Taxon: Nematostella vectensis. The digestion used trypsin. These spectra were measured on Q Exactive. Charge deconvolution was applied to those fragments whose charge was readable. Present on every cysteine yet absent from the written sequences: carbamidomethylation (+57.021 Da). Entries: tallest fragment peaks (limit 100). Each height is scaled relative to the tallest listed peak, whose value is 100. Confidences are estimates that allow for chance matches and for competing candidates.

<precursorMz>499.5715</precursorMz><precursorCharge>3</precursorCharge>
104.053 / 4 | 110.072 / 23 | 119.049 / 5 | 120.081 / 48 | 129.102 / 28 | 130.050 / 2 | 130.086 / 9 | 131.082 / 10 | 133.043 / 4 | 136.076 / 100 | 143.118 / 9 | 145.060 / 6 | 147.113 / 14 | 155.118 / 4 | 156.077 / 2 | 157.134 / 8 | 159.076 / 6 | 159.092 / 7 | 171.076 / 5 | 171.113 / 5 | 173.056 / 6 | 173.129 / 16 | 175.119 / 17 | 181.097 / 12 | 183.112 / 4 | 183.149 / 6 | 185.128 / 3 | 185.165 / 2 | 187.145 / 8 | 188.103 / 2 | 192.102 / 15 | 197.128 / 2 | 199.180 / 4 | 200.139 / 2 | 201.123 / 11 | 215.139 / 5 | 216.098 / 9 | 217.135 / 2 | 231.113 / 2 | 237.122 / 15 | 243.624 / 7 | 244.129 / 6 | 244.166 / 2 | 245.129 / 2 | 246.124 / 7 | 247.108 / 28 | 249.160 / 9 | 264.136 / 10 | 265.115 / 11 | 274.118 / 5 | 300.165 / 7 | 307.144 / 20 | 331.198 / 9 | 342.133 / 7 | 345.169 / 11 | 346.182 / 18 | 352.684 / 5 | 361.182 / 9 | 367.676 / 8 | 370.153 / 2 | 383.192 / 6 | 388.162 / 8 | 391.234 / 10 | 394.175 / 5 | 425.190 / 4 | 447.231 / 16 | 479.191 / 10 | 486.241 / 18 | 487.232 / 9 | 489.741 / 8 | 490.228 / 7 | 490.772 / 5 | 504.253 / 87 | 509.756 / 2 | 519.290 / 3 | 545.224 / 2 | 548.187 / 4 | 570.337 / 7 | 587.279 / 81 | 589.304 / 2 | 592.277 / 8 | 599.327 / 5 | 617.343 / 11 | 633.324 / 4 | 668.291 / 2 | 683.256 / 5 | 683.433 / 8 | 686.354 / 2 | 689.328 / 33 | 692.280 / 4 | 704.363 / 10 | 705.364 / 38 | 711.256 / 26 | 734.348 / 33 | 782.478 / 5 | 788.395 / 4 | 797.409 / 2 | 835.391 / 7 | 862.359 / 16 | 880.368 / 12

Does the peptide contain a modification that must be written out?
No modifications to list.

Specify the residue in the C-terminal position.
Residue: arginine (R).

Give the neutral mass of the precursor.
(m/z − 1.00728) × 3 = 1495.693 Da.

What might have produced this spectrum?
DGEDKFTSLGTGNR [99%]

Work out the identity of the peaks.
175.119 [y1 +R]; 346.182 [y3 +GN]; 447.231 [y4 +T]; 504.253 [y5 +G]; 617.343 [y6 +L]; 704.363 [y7 +S]; 352.684 [y7^2]; 173.056 [b2 +DG]; 545.224 [b5 +EDK]; 692.280 [b6 +F]; 880.368 [b8 +TS]; 486.241 [y5-H2O]; 487.232 [y5-NH3]; 243.624 [y5-H2O^2]; 599.327 [y6-H2O]; 300.165 [y6-H2O^2]; 686.354 [y7-H2O]; 788.395 [y8-NH3]; 589.304 [y11-H2O^2]; 388.162 [b7-H2O^2]; 862.359 [b8-H2O]; 145.060 [a2]; 216.098 [internal GTG]; 120.081 [Imm-F]

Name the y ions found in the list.
y1, y3, y4, y5, y6 and y7.